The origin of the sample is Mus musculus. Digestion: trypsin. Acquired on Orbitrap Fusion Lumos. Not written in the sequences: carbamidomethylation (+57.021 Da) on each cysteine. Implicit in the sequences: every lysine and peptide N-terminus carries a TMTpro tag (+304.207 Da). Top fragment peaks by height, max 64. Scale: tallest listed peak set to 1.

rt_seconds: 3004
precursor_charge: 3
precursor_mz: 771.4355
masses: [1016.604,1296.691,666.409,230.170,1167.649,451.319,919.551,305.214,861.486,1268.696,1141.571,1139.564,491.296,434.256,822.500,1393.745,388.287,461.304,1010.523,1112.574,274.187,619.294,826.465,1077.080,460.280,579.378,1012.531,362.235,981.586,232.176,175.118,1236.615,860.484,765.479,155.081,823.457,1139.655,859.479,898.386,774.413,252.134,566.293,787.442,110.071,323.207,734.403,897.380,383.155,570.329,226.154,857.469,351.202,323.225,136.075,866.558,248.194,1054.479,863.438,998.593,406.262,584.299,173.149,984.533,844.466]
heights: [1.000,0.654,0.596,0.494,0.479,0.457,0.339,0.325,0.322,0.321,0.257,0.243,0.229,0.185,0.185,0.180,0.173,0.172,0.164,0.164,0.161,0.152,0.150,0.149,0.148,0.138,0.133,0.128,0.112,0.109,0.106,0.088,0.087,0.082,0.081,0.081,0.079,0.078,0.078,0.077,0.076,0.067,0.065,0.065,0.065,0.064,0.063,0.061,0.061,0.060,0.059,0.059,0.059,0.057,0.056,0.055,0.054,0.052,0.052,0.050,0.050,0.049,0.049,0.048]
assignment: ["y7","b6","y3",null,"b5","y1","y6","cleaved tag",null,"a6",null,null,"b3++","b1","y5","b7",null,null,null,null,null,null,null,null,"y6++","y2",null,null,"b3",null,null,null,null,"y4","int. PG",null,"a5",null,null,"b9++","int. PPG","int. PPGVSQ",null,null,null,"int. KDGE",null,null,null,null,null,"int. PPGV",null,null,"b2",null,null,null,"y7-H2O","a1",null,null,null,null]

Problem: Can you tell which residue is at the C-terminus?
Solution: K, lysine.

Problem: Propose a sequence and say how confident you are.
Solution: {"EKDGEEPPGVSQK": 0.99}

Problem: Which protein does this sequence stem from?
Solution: U3 small nucleolar RNA-associated protein 25 homolog (Utp25, Q8BTT6), residues 156 to 168.